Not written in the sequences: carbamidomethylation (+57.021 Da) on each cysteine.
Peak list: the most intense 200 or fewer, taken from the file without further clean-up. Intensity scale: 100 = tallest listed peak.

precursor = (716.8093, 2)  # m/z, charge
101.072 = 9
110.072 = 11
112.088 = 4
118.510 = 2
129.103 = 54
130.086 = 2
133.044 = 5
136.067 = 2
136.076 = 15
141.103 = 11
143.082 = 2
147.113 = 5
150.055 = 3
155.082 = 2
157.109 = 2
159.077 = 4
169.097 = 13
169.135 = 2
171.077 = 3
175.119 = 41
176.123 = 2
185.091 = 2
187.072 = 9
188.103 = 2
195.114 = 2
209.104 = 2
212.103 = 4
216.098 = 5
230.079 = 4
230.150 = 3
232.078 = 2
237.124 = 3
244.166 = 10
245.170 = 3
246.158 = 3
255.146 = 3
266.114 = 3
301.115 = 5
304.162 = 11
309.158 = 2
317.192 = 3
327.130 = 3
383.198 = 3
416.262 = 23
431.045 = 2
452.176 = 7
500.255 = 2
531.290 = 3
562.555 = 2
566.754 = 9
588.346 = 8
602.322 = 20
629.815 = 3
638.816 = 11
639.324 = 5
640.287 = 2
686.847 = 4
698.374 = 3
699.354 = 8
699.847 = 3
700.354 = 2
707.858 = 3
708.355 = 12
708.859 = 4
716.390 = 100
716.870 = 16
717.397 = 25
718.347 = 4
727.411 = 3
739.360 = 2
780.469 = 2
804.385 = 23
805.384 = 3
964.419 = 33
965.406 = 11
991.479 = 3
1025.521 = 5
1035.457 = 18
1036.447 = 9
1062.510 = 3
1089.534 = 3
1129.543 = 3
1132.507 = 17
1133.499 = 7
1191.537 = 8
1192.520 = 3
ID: ADNPACSDADLQR (prob. 99%)
Formula: C55H89N19O24S | Theoretical neutral mass: 1431.6049 Da | Mass error: -0.6 ppm | Share of listed intensity explained: 38% | Bonds covered: 9 of 12 | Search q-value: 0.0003 | Source protein: Eukaryotic translation initiation factor 3 subunit A (eif3a, Q7RWT1) | Protein positions: 327-339 | Precursor neutral mass: 1431.604 Da | Order taken from the database: A1-D2, S7-D8, L11-Q12
Peak identities: Q immonium (101.07) | R-NH3 immonium (112.09) | C(cam) immonium (133.04) | internal PA-CO (141.10) | y1-H2O (157.11) | a2 (159.08) | internal PA (169.10) | y1 (175.12) | y1 isotope (176.12) | b2 (187.07) | internal NP (212.10) | internal DN (230.08) | b3 (301.12) | internal DNP (327.13) | y3 (416.26) | b5-NH3 (452.18) | y4 (531.29) | y10(2+) (566.75) | y5 (602.32) | y7 (804.39) | y7 isotope (805.38) | y8 (964.42) | y9 (1035.46) | y10 (1132.51)

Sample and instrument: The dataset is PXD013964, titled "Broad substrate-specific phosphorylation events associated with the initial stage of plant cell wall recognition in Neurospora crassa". The sample was prepared from Neurospora crassa. Proteins were cut into peptides with trypsin. Instrument | Q Exactive.